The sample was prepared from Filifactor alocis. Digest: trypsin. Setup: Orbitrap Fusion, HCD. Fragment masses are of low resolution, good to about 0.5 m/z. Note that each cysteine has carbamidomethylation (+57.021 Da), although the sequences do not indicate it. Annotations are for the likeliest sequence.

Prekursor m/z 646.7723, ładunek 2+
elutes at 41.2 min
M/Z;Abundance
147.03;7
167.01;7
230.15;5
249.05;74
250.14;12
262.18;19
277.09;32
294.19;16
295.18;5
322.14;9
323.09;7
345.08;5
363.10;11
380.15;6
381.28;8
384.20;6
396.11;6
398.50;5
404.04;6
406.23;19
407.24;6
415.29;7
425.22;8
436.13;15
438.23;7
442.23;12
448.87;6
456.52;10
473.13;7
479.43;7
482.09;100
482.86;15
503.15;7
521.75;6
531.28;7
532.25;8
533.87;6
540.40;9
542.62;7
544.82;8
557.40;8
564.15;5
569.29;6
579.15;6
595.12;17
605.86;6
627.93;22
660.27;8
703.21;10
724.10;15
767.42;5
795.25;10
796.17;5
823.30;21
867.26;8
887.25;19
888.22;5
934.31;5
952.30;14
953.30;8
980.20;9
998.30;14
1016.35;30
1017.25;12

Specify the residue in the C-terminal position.
Lysine [K].

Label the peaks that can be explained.
mz,ion
147.03,y1
249.05,a2
277.09,b2
294.19,y2
406.23,b3
407.24,b3 13C
569.29,b4
595.12,y5
724.10,y6
887.25,y7
888.22,y7 13C
998.30,y8-H2O
1016.35,y8
1017.25,y8 13C

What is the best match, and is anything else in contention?
YLEYEGEDM(+15.99)K 0.99

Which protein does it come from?
DUF4153 domain-containing protein (HMPREF0389_01464, D6GTM6), residues 560 to 569.